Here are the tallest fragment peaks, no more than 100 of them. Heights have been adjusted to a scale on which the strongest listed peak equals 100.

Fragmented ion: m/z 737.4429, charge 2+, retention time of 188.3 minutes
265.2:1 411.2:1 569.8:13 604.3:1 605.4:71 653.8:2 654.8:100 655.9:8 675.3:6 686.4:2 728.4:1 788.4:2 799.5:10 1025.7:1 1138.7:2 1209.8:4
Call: (tmt)-TLEILPELAVF
Estimated probability: 90%
PTMs: a TMT 6/10/11-plex tag on the N-terminus
Chemical formula: C68[13C]4H117N12[15N]O19
Monoisotopic mass: 1472.8693 Da
Cleavages seen: 4 of 10
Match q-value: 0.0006
From protein: CCT-theta (PAPYR_2880, A0ABQ8UNA1)
Protein's organism: Paratrimastix pyriformis
Measured neutral mass: 1472.871 Da
Peptide ends: one end was not made by the enzyme
Residues the ladder does not order: T1-I4, P6-L8, V10-F11
Fragment annotation: 265.2 (y2); 675.3 (y6); 686.4 (b4); 799.5 (b5); 1138.7 (b8); 569.8 (b8²⁺); 1209.8 (b9)

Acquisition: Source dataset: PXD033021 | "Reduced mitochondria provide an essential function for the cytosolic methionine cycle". The sample derives from Paratrimastix pyriformis. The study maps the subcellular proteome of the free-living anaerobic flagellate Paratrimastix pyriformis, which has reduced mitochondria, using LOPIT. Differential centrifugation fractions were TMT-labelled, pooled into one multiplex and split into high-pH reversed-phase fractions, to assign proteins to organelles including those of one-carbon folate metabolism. Sample details: material: cells; tmt channels: differential centrifugation subcellular fractions (LOPIT). Proteolysis was carried out with trypsin. The peptide ions were fragmented by CID; the mass spectrometer was Orbitrap Fusion. Fragment tolerance: 0.5 m/z.